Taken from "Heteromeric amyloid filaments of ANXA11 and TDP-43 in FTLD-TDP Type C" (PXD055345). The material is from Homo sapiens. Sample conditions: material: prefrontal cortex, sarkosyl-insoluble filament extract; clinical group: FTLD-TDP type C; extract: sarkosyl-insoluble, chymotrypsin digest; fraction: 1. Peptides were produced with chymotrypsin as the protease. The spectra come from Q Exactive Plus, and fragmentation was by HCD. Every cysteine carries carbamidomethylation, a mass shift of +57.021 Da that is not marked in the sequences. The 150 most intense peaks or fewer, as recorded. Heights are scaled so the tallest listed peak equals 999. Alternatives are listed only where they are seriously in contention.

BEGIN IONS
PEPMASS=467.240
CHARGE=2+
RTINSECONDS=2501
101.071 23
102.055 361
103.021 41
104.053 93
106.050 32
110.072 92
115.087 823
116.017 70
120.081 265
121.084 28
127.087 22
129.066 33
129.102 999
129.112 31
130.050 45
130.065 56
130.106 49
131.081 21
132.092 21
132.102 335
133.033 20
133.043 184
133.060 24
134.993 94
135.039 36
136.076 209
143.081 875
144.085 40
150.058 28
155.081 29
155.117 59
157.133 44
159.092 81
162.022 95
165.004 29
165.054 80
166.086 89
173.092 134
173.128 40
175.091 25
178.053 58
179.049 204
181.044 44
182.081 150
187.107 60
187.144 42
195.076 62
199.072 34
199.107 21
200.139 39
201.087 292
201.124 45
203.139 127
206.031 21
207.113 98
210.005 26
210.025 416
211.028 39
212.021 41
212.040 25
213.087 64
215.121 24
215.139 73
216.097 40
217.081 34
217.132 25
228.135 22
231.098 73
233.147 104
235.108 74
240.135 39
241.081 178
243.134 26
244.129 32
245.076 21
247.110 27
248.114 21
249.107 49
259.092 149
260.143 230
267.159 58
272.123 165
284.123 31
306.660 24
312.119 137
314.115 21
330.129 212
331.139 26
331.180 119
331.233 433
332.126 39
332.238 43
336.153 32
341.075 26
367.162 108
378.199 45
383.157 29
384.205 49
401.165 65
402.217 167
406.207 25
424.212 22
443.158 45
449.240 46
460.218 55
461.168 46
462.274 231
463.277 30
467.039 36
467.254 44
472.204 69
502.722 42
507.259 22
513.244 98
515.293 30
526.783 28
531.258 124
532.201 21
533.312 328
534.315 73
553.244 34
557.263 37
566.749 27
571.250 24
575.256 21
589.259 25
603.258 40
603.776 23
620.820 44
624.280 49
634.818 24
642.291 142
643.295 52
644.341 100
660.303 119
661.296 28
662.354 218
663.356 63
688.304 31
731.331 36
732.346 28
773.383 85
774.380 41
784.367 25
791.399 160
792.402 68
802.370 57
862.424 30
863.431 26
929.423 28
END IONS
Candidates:
  AAEEAMKAL, 0.99
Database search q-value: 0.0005; Source protein: Double-stranded RNA-specific adenosine deaminase (ADAR, P55265); Protein positions: 672-680; Taxon: Homo sapiens; Neutral mass: 932.465 Da; Specificity: one end was not made by the enzyme; Residues the ladder does not order: none
Matched peaks: 143.081 -> b2 | 115.087 -> a2 | 331.233 -> y3 | 102.055 -> Imm-E | 132.102 -> y1 | 533.312 -> y5 | 462.274 -> y4 | 662.354 -> y6 | 330.129 -> AEE internal | 402.217 -> AMKA internal | 272.123 -> b3 | 791.399 -> y7 | 312.119 -> AEE-H2O internal | 203.139 -> y2 | 331.180 -> AMK internal | 644.341 -> y6-H2O | 104.053 -> Imm-M | 773.383 -> y7-H2O | 534.315 -> y5 13C | 472.204 -> b5 | 792.402 -> y7 13C | 401.165 -> b4 | 663.356 -> y6 13C | 267.159 -> y5^2 | 802.370 -> b8 | 461.168 -> EEAM internal | 332.238 -> y3 13C | 774.380 -> a8 | 144.085 -> b2 13C | 332.126 -> EAM internal | 244.129 -> a3 | 463.277 -> y4 13C | 383.157 -> b4-H2O | 784.367 -> b8-H2O | 314.115 -> EAM-H2O internal